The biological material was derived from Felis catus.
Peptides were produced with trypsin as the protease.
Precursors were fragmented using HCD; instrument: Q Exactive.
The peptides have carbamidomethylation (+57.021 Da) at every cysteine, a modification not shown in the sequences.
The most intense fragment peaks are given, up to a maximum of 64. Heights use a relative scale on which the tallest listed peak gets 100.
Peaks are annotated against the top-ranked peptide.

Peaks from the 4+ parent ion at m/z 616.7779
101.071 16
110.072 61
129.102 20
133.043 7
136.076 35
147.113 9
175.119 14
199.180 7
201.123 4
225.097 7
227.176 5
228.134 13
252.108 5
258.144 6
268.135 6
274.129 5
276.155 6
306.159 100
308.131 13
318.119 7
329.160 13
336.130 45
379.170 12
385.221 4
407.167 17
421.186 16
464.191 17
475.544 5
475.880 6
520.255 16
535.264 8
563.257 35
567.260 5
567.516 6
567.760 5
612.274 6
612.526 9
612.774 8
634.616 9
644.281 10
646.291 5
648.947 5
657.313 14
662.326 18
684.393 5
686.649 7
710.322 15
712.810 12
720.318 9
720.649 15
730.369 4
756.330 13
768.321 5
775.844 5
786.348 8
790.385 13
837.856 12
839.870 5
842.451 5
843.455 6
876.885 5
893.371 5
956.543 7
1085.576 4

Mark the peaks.
175.119,y1
306.159,y2
421.186,y3
520.255,y4
657.313,y5
329.160,y5++
786.348,y6
644.281,y10++
712.810,y11++
475.544,y11+++
756.330,y12++
837.856,y13++
634.616,y15+++
686.649,y17+++
567.260,y19++++
336.130,b3
407.167,b4
464.191,b5
563.257,b6
662.326,b7
790.385,b8
646.291,b12++
710.322,b13++
775.844,b14++
839.870,b15++
648.947,b17+++
720.318,b19+++
893.371,y14-NH3++
318.119,b3-H2O
379.170,a4
535.264,a6
612.274,p-H2O++++
612.526,p-NH3++++
225.097,internal-SH
228.134,internal-VQ
252.108,internal-HN
101.071,Q immonium
110.072,H immonium
136.076,Y immonium
475.880,y11+++ iso1
567.516,y19++++ iso1
612.774,p-NH3++++ iso1
720.649,b19+++ iso1

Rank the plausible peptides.
(-17.03)-QSHAGVVQYSHNQMQEHVDMR 99%